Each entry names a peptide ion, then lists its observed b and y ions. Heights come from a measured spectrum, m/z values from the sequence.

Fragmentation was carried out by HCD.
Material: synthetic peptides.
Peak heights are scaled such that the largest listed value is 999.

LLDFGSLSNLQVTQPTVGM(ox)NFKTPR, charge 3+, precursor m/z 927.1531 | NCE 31
175.1190 281 y1
227.1754 450 b2
272.1717 300 y2
342.2024 604 b3
373.2194 141 y3
632.3293 585 y11²⁺
633.3243 138 b6
746.8824 131 y13²⁺
796.4167 151 y14²⁺
860.4460 143 y15²⁺
909.4611 142 y7
916.9880 128 y16²⁺
966.4825 403 y8
974.0095 172 y17²⁺
1017.5255 330 y18²⁺
1060.5674 105 b10
1065.5510 97 y9
1074.0675 88 y19²⁺
1117.5835 173 y20²⁺
1146.0942 314 y21²⁺
1219.6284 129 y22²⁺
1263.6514 999 y11
1277.1420 185 y23²⁺
1492.7577 356 y13

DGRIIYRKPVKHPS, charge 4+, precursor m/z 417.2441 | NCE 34
106.0499 51 y1
203.1026 999 y2
329.1568 156 b3
332.6925 27 y6²⁺
340.1616 44 y3
437.7483 48 b7²⁺
442.2408 125 b4
442.9384 33 b11³⁺
446.6066 14 y11³⁺
488.6246 262 b12³⁺
501.7958 154 b8²⁺
517.6475 44 y13³⁺
555.3250 42 b5
556.3222 100 y9²⁺
567.3250 18 y5
599.8564 83 b10²⁺
612.8642 18 y10²⁺
663.9039 308 b11²⁺

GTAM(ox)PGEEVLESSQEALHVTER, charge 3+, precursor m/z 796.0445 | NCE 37
159.0764 159 b2
175.1190 486 y1
230.1135 497 b3
321.1719 133 y5²⁺
377.1489 132 b4
405.2092 537 y3
504.2776 519 y4
585.2991 99 y10²⁺
628.8151 139 y11²⁺
641.3365 999 y5
754.4206 317 y6
825.4577 600 y7
954.5003 515 y8
1005.4924 360 y18²⁺
1082.5588 144 y9
1169.5909 370 y10
1256.6229 680 y11
1385.6655 648 y12
1498.7496 436 y13
1597.8180 144 y14

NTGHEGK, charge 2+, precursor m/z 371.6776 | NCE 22
147.1128 39 y1
204.1343 177 y2
216.0979 345 b2
235.6215 24 y4²⁺
264.1323 46 y5²⁺
314.6561 433 y6²⁺
333.1768 92 y3
410.1783 33 b4
470.2358 97 y4
527.2573 999 y5
539.2208 114 b5
596.2423 39 b6
628.3049 296 y6

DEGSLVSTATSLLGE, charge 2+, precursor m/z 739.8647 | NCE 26
148.0604 443 y1
205.0819 999 y2
245.0768 125 b2
302.0983 77 b3
318.1660 402 y3
389.1303 134 b4
431.2500 77 y4
502.2144 158 b5
518.2820 86 y5
601.2828 293 b6
619.3297 107 y6
690.3668 83 y7
789.3625 27 b8
791.4146 48 y8
860.3996 106 b9
878.4465 142 y9
961.4473 83 b10
977.5150 37 y10
1048.4794 72 b11
1161.5634 90 b12
1274.6475 64 b13

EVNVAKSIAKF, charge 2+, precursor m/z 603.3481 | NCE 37
166.0863 407 y1
229.1183 641 b2
294.1812 738 y2
343.1612 999 b3
347.2183 34 y6²⁺
365.2183 403 y3
442.2296 285 b4
478.3024 106 y4
489.2926 131 y9²⁺
513.2667 126 b5
520.8086 72 b10²⁺
538.8268 38 y10²⁺
565.3344 332 y5
641.3617 41 b6
693.4294 394 y6
728.3937 196 b7
764.4665 875 y7
841.4778 56 b8
863.5349 288 y8
912.5149 66 b9
977.5778 419 y9